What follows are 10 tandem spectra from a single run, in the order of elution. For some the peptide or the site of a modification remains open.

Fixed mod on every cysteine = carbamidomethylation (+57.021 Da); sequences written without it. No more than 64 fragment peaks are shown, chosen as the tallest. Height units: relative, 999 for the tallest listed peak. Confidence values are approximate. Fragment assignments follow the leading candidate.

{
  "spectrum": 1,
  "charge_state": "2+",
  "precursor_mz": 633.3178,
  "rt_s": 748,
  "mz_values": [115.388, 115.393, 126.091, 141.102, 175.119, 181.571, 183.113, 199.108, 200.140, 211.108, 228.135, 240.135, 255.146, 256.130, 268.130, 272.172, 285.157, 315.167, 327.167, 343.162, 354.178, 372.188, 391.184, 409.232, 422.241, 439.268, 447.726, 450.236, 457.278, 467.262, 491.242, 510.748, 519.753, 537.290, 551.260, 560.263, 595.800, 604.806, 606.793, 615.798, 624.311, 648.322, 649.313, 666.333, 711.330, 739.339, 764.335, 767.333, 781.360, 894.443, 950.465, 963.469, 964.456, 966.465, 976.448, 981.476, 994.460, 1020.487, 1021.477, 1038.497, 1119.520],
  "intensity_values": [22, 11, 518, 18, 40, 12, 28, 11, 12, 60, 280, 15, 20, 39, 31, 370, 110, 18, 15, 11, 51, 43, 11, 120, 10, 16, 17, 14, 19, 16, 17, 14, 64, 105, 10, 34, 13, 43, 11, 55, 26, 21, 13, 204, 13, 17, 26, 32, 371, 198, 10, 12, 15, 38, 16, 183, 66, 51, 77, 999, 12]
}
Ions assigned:
* 175.119 = y1 +R
* 272.172 = y2 +P
* 409.232 = y3 +H
* 537.290 = y4 +Q
* 666.333 = y5 +E
* 781.360 = y6 +D
* 391.184 = y6^2
* 894.443 = y7 +I
* 447.726 = y7^2
* 981.476 = y8 +S
* 491.242 = y8^2
* 1038.497 = y9 +G
* 519.753 = y9^2
* 604.806 = y10^2 +K(+42.01)
* 228.135 = b2 +GK(+42.01)
* 285.157 = b3 +G
* 372.188 = b4 +S
* 994.460 = b9
* 255.146 = y2-NH3
* 648.322 = y5-H2O
* 649.313 = y5-NH3
* 764.335 = y6-NH3
* 963.469 = y8-H2O
* 964.456 = y8-NH3
* 1020.487 = y9-H2O
* 1021.477 = y9-NH3
* 510.748 = y9-H2O^2
* 595.800 = y10-H2O^2
* 211.108 = b2-NH3
* 268.130 = b3-NH3
* 354.178 = b4-H2O
* 467.262 = b5-H2O
* 711.330 = b7-H2O
* 976.448 = b9-H2O
* 200.140 = a2
* 966.465 = a9
* 624.311 = precursor-H2O^2
* 315.167 = internal-K(+42.01)GS
* 126.091 = Imm-K(ac)-NH3
Best match: GK(+42.01)GSIDEQHPR
How sure: very high

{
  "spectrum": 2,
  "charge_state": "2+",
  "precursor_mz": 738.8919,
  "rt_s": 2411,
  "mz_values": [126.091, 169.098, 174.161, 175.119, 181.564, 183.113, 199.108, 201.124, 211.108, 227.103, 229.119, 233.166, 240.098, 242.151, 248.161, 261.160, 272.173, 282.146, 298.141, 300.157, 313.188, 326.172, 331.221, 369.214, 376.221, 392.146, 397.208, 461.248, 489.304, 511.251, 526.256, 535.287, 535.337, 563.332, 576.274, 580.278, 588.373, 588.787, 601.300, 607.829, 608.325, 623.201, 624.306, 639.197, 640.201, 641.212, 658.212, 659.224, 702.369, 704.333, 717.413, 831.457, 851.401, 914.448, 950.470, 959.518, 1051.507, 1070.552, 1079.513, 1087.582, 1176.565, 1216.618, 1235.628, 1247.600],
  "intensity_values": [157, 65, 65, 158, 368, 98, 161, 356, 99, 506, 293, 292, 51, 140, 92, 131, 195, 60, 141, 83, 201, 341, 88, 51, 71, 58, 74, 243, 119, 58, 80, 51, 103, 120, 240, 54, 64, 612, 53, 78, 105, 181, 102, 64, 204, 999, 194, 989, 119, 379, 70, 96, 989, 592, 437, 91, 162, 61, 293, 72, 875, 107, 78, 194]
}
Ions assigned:
* 175.119 = y1 +R
* 702.369 = y6
* 914.448 = y8 +PD
* 1051.507 = y9 +H
* 526.256 = y9^2
* 1235.628 = y11 +AL
* 242.151 = b2 +AK(+42.01)
* 313.188 = b3 +A
* 563.332 = b5 +LH
* 535.337 = a5
* 126.091 = Imm-K(ac)-NH3
Best match: AK(+42.01)ALHPDGNIGWR
How sure: moderate

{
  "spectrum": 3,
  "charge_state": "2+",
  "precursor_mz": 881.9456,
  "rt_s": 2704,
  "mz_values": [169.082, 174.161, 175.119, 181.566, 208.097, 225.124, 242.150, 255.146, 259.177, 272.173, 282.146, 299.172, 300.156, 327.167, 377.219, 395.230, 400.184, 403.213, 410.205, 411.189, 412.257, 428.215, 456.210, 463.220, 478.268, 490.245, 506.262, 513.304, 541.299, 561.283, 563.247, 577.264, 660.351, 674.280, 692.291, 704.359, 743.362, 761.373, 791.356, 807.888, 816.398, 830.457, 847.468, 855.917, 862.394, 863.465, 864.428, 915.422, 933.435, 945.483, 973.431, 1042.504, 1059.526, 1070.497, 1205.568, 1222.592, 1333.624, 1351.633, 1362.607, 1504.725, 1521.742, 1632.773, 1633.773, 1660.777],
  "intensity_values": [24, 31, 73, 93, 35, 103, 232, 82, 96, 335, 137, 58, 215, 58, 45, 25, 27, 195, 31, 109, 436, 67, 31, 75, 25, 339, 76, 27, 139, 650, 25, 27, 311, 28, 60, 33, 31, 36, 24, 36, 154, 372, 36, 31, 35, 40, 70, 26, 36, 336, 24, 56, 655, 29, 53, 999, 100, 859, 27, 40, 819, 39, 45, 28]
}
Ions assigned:
* 175.119 = y1 +R
* 272.173 = y2 +P
* 403.213 = y3 +M
* 490.245 = y4 +S
* 561.283 = y5 +A
* 660.351 = y6 +V
* 830.457 = y7 +K(+42.01)
* 945.483 = y8 +D
* 1059.526 = y9 +N
* 1222.592 = y10 +Y
* 1351.633 = y11 +E
* 1521.742 = y12 +K(+42.01)
* 761.373 = y12^2
* 242.150 = b2 +LQ
* 412.257 = b3 +K(+42.01)
* 541.299 = b4 +E
* 704.359 = b5 +Y
* 933.435 = b7 +ND
* 255.146 = y2-NH3
* 1042.504 = y9-NH3
* 1205.568 = y10-NH3
* 1333.624 = y11-H2O
* 1504.725 = y12-NH3
* 1632.773 = y13-NH3
* 816.398 = y13-H2O^2
* 225.124 = b2-NH3
* 395.230 = b3-NH3
* 915.422 = b7-H2O
* 513.304 = a4
* 282.146 = internal-K(+42.01)E-H2O
* 299.172 = internal-QK(+42.01)
* 300.156 = internal-K(+42.01)E
* 400.184 = internal-NDK(+42.01)
* 410.205 = internal-QK(+42.01)E-H2O
* 428.215 = internal-QK(+42.01)E
* 463.220 = internal-K(+42.01)EY
* 563.247 = internal-YNDK(+42.01)
* 577.264 = internal-K(+42.01)EYN
* 1633.773 = y13-NH3+i
Best match: LQK(+42.01)EYNDK(+42.01)VASMPR
How sure: high

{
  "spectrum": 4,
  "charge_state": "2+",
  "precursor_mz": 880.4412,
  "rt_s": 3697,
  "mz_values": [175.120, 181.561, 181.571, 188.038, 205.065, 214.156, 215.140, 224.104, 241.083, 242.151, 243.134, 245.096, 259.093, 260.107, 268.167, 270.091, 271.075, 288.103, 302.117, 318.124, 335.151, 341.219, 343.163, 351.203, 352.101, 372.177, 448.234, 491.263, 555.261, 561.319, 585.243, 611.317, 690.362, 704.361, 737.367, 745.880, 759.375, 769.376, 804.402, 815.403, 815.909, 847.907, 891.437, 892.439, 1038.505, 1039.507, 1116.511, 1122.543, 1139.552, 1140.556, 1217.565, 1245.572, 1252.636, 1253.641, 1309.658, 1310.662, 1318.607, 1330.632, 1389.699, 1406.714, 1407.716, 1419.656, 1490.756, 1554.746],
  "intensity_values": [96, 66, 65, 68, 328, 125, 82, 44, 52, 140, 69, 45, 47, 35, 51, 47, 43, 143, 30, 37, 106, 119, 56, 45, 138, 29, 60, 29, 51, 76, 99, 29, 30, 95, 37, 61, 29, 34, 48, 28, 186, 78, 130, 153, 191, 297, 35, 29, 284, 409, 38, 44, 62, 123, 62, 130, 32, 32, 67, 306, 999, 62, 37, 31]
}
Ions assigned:
* 585.243 = y4
* 1116.511 = y8
* 1217.565 = y9 +T
* 1318.607 = y10 +T
* 1419.656 = y11 +T
* 242.151 = b2 +K(+42.01)A
* 341.219 = b3 +V
* 302.117 = y2-H2O
* 214.156 = a2
Best match: K(+42.01)AVTTTFDK(+42.01)VHQDW
How sure: low

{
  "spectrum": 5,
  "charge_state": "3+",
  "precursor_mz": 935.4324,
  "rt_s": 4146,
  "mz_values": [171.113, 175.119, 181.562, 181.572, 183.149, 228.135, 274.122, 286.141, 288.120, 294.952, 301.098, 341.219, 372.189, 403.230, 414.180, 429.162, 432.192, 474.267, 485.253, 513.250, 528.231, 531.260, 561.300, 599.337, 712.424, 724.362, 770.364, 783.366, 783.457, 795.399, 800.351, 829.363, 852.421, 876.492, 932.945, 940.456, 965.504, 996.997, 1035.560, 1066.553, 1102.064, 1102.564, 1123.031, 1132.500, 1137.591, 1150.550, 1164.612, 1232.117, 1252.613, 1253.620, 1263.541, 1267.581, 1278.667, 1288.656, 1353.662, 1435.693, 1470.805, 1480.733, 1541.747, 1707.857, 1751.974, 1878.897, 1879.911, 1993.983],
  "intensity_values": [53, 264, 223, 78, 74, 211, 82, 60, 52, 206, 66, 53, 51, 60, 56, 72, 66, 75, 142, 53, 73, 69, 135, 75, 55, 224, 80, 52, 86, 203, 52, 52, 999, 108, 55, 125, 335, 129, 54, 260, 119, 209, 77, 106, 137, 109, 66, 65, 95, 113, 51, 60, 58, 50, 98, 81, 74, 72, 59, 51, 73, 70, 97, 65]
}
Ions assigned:
* 175.119 = y1 +R
* 403.230 = y3 +LD
* 474.267 = y4 +A
* 561.300 = y5 +S
* 724.362 = y6 +Y
* 795.399 = y7 +A
* 852.421 = y8 +G
* 965.504 = y9 +I
* 1066.553 = y10 +T
* 1137.591 = y11 +A
* 1252.613 = y12 +D
* 1353.662 = y13 +T
* 1541.747 = y15 +ST
* 274.122 = b2 +IC
* 432.192 = b4 +GT
* 531.260 = b5 +V
* 1132.500 = b11
* 1263.541 = b12 +M
* 414.180 = b4-H2O
* 513.250 = b5-H2O
* 171.113 = internal-IG
* 288.120 = internal-TDA
* 1253.620 = y12+i
Best match: ICGTVGSIDNDMSTTDATIGAYSALDR
How sure: very high

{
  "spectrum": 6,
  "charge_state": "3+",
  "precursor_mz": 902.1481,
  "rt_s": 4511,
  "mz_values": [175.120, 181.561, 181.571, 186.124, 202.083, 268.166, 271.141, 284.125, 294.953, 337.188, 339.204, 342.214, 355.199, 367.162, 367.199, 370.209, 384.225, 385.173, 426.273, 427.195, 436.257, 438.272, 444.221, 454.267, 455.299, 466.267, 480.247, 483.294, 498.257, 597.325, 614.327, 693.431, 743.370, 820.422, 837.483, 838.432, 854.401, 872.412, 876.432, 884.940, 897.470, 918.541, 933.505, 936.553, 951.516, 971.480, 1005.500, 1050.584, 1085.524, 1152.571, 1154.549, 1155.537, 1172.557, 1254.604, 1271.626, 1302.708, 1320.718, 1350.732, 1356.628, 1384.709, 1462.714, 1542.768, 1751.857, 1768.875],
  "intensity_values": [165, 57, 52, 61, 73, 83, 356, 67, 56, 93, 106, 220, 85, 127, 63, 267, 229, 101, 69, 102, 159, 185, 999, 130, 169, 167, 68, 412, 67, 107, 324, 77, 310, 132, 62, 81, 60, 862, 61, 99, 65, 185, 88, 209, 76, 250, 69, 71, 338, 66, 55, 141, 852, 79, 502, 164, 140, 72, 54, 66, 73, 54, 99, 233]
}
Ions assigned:
* 175.120 = y1 +R
* 444.221 = y4 +PGD
* 614.327 = y5 +K(+42.01)
* 743.370 = y6 +E
* 872.412 = y7 +E
* 971.480 = y8 +V
* 1085.524 = y9 +N
* 1172.557 = y10 +S
* 1271.626 = y11 +V
* 1384.709 = y12 +I
* 1542.768 = y14 +GT
* 1768.875 = y16 +PE
* 884.940 = y16^2
* 271.141 = b3 +VGN
* 370.209 = b4 +V
* 483.294 = b5 +L
* 693.431 = b7 +PL
* 837.483 = b9 +GS
* 936.553 = b10 +V
* 1320.718 = b14
* 427.195 = y4-NH3
* 854.401 = y7-H2O
* 1154.549 = y10-H2O
* 1155.537 = y10-NH3
* 1254.604 = y11-NH3
* 1751.857 = y16-NH3
* 876.432 = y16-NH3^2
* 466.267 = b5-NH3
* 918.541 = b10-H2O
* 1302.708 = b14-H2O
* 342.214 = a4
* 455.299 = a5
* 202.083 = internal-SN
* 268.166 = internal-K(+42.01)P
* 284.125 = internal-PEG
* 355.199 = internal-PLGS
* 384.225 = internal-GNVL
* 385.173 = internal-PEGT
* 454.267 = internal-PLGSV
* 498.257 = internal-PEGTI
* 597.325 = internal-PEGTIV
Best match: VGNVLPLGSVPEGTIVSNVEEK(+42.01)PGDR
How sure: very high

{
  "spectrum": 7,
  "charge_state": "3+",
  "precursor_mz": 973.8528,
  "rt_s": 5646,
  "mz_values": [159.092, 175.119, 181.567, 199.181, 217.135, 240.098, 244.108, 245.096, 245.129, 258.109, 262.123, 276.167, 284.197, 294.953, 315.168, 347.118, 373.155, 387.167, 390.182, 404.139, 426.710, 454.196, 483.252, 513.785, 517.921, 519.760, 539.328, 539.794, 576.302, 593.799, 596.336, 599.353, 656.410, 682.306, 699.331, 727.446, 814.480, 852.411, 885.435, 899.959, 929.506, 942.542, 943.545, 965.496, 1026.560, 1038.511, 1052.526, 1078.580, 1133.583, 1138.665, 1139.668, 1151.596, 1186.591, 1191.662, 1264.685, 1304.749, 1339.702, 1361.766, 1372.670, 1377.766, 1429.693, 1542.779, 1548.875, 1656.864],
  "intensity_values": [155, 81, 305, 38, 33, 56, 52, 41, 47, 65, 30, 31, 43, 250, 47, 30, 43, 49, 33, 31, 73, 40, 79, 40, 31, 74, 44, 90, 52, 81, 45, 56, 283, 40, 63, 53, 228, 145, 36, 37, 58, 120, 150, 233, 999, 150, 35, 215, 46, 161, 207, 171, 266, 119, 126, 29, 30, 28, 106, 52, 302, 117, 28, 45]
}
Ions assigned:
* 175.119 = y1 +R
* 276.167 = y2 +T
* 656.410 = y5 +PLK(+42.01)
* 727.446 = y6 +A
* 814.480 = y7 +S
* 929.506 = y8 +D
* 1026.560 = y9 +P
* 513.785 = y9^2
* 1186.591 = y10 +C
* 593.799 = y10^2
* 1372.670 = y11 +W
* 1429.693 = y12 +G
* 1542.779 = y13 +I
* 1038.511 = b10
* 519.760 = b10^2
* 1151.596 = b11 +I
* 576.302 = b11^2
* 1264.685 = b12 +I
* 1377.766 = b13 +I
* 1133.583 = b11-H2O
* 244.108 = internal-GW
* 284.197 = internal-K(+42.01)I
* 347.118 = internal-WC
* 404.139 = internal-GWC
* 454.196 = internal-PPGSD
* 159.092 = Imm-W
Best match: VSPPGSDVEK(+42.01)IIIIGWCPDSAPLK(+42.01)TR
How sure: moderate

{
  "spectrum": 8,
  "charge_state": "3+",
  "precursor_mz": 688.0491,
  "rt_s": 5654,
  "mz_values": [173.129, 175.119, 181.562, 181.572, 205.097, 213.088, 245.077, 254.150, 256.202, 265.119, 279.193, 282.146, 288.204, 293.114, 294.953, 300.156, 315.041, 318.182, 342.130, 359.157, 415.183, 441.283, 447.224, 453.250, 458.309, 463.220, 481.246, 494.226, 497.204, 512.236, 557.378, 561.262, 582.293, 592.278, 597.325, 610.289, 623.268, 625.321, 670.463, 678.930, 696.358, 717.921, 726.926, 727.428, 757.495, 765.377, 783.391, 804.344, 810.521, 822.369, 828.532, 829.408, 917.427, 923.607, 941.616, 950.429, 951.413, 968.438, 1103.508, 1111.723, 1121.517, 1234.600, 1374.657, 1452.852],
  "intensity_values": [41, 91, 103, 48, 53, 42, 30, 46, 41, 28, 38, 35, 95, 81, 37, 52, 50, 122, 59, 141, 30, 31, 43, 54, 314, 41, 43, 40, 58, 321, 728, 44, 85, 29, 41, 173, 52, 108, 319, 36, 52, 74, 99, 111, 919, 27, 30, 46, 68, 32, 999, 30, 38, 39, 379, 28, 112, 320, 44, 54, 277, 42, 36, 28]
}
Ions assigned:
* 175.119 = y1 +R
* 288.204 = y2 +L
* 458.309 = y3 +K(+42.01)
* 557.378 = y4 +V
* 279.193 = y4^2
* 670.463 = y5 +L
* 757.495 = y6 +S
* 828.532 = y7 +A
* 941.616 = y8 +L
* 1111.723 = y9 +K(+42.01)
* 1452.852 = y12 +PDE
* 726.926 = y12^2
* 205.097 = b2 +FG
* 318.182 = b3 +I
* 481.246 = b4 +Y
* 610.289 = b5 +E
* 822.369 = b7 +PD
* 951.413 = b8 +E
* 1121.517 = b9 +K(+42.01)
* 561.262 = b9^2
* 1234.600 = b10 +L
* 441.283 = y3-NH3
* 810.521 = y7-H2O
* 923.607 = y8-H2O
* 717.921 = y12-H2O^2
* 592.278 = b5-H2O
* 1103.508 = b9-H2O
* 1374.657 = b12-H2O
* 453.250 = a4
* 582.293 = a5
* 213.088 = internal-PD
* 245.077 = internal-DE
* 265.119 = internal-YE-CO
* 282.146 = internal-EK(+42.01)-H2O
* 293.114 = internal-YE
* 300.156 = internal-EK(+42.01)
* 342.130 = internal-EPD
* 415.183 = internal-DEK(+42.01)
* 463.220 = internal-GIYE
* 512.236 = internal-PDEK(+42.01)
* 625.321 = internal-PDEK(+42.01)L
* 696.358 = internal-PDEK(+42.01)LA
* 727.428 = y12^2+i
Best match: FGIYEPDEK(+42.01)LASLVK(+42.01)LR
How sure: high

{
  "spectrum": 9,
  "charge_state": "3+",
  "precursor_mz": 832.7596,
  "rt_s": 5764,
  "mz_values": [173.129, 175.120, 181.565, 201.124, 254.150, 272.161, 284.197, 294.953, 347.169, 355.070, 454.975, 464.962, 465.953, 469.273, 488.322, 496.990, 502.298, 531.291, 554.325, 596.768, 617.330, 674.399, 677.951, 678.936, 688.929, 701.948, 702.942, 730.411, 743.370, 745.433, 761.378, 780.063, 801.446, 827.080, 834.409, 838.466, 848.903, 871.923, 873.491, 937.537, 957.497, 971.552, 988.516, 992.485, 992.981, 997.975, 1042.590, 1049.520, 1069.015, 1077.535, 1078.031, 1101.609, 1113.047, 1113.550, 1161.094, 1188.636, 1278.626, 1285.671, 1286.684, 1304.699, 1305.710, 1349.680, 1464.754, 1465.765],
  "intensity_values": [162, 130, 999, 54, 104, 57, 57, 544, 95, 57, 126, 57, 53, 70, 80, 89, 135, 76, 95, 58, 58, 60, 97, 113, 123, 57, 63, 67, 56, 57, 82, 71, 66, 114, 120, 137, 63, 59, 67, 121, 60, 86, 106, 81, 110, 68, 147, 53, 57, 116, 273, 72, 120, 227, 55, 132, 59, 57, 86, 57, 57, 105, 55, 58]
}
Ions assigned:
* 175.120 = y1 +R
* 502.298 = y4 +EVV
* 617.330 = y5 +D
* 730.411 = y6 +I
* 801.446 = y7 +A
* 992.485 = y17^2
* 1077.535 = y19^2 +GL
* 1113.047 = y20^2 +A
* 780.063 = y21^3 +I
* 272.161 = b3 +ASI
* 997.975 = b19^2
* 834.409 = y14-NH3^2
* 1069.015 = y19-NH3^2
* 1161.094 = y21-NH3^2
* 254.150 = b3-H2O
* 827.080 = precursor-NH3^3
* 992.981 = y17^2+i
* 1078.031 = y19^2+i
* 1113.550 = y20^2+i
Best match: ASIAGLNQGNVEY(+79.97)VAKAIDEVVR
How sure: high

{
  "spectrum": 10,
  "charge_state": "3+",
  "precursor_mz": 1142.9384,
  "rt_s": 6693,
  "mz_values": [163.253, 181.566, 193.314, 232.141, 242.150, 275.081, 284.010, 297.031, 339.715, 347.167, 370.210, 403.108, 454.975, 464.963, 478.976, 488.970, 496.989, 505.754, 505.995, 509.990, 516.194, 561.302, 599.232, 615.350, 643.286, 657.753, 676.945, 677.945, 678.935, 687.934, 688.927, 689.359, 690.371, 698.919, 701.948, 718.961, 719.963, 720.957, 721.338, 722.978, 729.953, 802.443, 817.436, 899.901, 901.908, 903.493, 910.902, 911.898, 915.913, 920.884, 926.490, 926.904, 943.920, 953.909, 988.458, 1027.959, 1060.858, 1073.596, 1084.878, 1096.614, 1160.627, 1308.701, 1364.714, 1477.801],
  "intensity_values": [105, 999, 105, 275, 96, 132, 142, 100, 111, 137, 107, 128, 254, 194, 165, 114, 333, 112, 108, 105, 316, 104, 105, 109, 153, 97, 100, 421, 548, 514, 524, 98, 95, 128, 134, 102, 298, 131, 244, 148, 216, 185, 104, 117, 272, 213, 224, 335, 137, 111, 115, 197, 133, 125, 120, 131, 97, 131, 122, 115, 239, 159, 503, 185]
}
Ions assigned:
* 232.141 = y2 +GR
* 347.167 = y3 +D
* 561.302 = y5 +TI
* 689.359 = y6 +Q
* 802.443 = y7 +I
* 903.493 = y8 +T
* 1073.596 = y9 +K(+42.01)
* 1160.627 = y10 +S
* 1364.714 = y12 +GF
* 1477.801 = y13 +L
* 403.108 = b4
* 516.194 = b5 +L
* 988.458 = b9-H2O
* 615.350 = internal-PLSFK(+42.01)
Best match: DGDDLIYTLPLSFK(+42.01)ESLLGFSK(+42.01)TIQTIDGR
How sure: very low

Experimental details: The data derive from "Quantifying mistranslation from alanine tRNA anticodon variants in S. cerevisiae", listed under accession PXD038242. The sample material stems from Saccharomyces cerevisiae. Sample conditions: material: cells; medium: medium lacking leucine and uracil. The protease used was trypsin. Spectra from Orbitrap Eclipse, fragmentation method HCD.